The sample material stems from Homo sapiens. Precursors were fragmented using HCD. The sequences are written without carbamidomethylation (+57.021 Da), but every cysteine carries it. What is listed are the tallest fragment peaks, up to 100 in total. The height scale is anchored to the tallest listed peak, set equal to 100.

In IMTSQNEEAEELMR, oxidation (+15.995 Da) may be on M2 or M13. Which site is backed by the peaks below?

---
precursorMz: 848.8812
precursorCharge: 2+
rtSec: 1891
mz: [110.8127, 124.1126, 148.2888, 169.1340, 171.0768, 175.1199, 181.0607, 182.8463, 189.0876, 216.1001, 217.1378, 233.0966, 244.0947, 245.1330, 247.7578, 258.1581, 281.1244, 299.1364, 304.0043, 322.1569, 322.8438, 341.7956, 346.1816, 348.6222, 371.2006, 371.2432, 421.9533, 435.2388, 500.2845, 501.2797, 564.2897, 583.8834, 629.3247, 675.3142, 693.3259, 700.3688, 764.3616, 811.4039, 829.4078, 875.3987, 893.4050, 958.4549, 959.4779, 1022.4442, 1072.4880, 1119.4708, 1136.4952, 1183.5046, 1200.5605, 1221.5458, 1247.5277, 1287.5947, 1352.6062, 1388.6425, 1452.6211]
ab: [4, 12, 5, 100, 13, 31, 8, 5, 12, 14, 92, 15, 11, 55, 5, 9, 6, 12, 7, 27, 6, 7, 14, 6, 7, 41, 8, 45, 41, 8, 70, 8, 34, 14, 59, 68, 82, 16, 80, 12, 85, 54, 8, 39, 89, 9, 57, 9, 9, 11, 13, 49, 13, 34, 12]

The position is M13, as in IMTSQNEEAEELM[Oxidation]R. Checked against y4 at 564.2897, y6 at 764.3616 and y7 at 893.4050: M13 fits, no fit for M2.

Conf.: almost certain
Peak labels: 217.1378 a2, 1072.4880 y9-64, 893.4050 y7, 764.3616 y6, 829.4078 y7-64, 564.2897 y4, 700.3688 y6-64, 693.3259 y5, 1136.4952 y9, 245.1330 b2, 958.4549 y8-64, 435.2388 y3, 500.2845 y4-64, 371.2432 y3-64, 1022.4442 y8, 629.3247 y5-64, 1388.6425 y12-64, 175.1199 y1, 322.1569 y2, 233.0966 internal-MT, 675.3142 b6, 346.1816 b3, 216.1001 internal-SQ, 171.0768 internal-TS-18, 1247.5277 y10-17, 1452.6211 y12, 875.3987 y7-18, 189.0876 internal-TS, 244.0947 internal-NE, 1119.4708 y9-17, 1200.5605 y10-64, 258.1581 y2-64